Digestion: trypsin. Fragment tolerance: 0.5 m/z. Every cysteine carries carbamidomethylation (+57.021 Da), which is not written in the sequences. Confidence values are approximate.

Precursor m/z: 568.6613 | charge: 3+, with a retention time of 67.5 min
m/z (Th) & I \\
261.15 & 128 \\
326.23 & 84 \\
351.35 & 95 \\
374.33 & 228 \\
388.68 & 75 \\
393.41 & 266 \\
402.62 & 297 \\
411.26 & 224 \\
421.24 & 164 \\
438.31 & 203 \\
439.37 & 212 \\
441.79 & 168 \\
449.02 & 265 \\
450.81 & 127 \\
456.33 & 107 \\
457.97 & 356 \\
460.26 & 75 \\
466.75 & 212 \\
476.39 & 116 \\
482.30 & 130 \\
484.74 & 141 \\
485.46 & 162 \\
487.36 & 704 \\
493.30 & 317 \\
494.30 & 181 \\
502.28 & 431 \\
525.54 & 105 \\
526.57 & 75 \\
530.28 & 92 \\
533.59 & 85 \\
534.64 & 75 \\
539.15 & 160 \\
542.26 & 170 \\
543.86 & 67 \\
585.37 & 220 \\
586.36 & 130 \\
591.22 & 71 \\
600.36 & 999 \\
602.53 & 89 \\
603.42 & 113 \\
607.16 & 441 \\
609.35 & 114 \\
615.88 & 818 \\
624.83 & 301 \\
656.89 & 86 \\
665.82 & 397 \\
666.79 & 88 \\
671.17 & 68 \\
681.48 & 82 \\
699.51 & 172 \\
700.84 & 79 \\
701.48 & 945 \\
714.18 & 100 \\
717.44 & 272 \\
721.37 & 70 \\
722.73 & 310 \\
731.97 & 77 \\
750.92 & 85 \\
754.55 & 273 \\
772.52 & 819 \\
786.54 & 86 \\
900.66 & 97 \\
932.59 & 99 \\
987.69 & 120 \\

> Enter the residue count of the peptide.
The peptide is 16 residues long.

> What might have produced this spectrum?
QLTIFNSQATIIIGGK 99%

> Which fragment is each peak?
261.15 y3, 374.33 y4, 487.36 y5, 600.36 y6, 701.48 y7, 351.35 y7(2+), 772.52 y8, 900.66 y9, 450.81 y9(2+), 987.69 y10, 624.83 y12(2+), 681.48 y13(2+), 731.97 y14(2+), 456.33 b4, 603.42 b5, 717.44 b6, 932.59 b8, 466.75 b8(2+), 502.28 b9(2+), 609.35 b11(2+), 665.82 b12(2+), 722.73 b13(2+), 750.92 b14(2+), 754.55 y8-H2O, 326.23 b3-NH3, 438.31 b4-H2O, 585.37 b5-H2O, 457.97 b8-H2O(2+), 493.30 b9-H2O(2+), 543.86 b10-H2O(2+), 656.89 b12-H2O(2+)

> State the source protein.
Neurexin-1 (Nrxn1, Q9CS84, Mus musculus), residues 1279 to 1294 (not unique: other genes encoding it, 1).

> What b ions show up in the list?
b4, b5, b6, b8, b9, b11, b12, b13 and b14.